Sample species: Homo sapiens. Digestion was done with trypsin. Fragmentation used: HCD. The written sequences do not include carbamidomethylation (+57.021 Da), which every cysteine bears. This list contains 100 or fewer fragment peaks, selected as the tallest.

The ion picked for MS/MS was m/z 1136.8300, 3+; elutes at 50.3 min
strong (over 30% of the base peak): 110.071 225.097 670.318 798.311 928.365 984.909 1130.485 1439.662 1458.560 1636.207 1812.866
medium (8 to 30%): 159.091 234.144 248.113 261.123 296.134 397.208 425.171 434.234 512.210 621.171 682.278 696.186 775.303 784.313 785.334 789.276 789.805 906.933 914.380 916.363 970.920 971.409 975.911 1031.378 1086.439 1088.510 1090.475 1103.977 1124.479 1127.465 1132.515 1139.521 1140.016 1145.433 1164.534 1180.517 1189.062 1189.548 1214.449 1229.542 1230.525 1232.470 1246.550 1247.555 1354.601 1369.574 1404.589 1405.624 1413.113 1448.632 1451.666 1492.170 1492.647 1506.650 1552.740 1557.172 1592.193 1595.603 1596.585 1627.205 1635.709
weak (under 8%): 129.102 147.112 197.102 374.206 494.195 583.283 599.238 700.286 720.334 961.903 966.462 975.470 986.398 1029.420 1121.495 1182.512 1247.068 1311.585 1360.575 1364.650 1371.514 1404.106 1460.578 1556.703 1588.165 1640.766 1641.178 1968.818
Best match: HSAESSTSEDNSPEHPYLPLVTDEDSWYSK with an M+1 precursor
Confidence in the match: 90%
Molecular formula: C147H211N37O57; Matched intensity: 76%; Neutral mass: 3407.468 Da (M+1 peak); Stretches of unproven order: S8-E9, P13-E14, P16-Y17, P19-L20
Marked peaks: {"110.071": "imm H", "129.102": "y_1-H2O", "147.112": "y_1", "159.091": "imm W", "197.102": "a_2", "225.097": "b_2", "234.144": "y_2", "261.123": "PY internal", "296.134": "b_3", "374.206": "PYL internal", "397.208": "y_3", "425.171": "b_4", "494.195": "b_5-H2O", "512.210": "b_5", "583.283": "y_4", "599.238": "b_6", "670.318": "y_5", "682.278": "b_7-H2O", "700.286": "b_7", "720.334": "y_12++", "785.334": "y_6", "789.805": "b_15-NH3++", "798.311": "b_15++", "906.933": "y_15++", "914.380": "y_7", "916.363": "b_9", "928.365": "b_17++", "966.462": "y_16-H2O++", "975.470": "y_16++", "975.911": "b_18-H2O++", "984.909": "b_18++", "1029.420": "y_8", "1031.378": "b_10", "1088.510": "y_18++", "1130.485": "y_9", "1139.521": "b_21++", "1140.016": "b_21++ M+1", "1145.433": "b_11", "1180.517": "y_20-NH3++", "1189.062": "y_20++", "1214.449": "b_12-H2O", "1229.542": "y_10", "1232.470": "b_12", "1246.550": "y_21++", "1247.555": "b_23++", "1354.601": "y_23++", "1360.575": "b_25-H2O++", "1369.574": "b_25++", "1404.106": "b_26-H2O++", "1404.589": "b_26-NH3++", "1413.113": "b_26++", "1439.662": "y_12", "1448.632": "y_25++", "1458.560": "b_14", "1492.170": "y_26++", "1552.740": "y_13", "1556.703": "y_27++", "1592.193": "y_28++", "1595.603": "b_15", "1627.205": "y_29-NH3++", "1635.709": "y_29++", "1636.207": "y_29++ M+1", "1812.866": "y_15", "1968.818": "b_18"}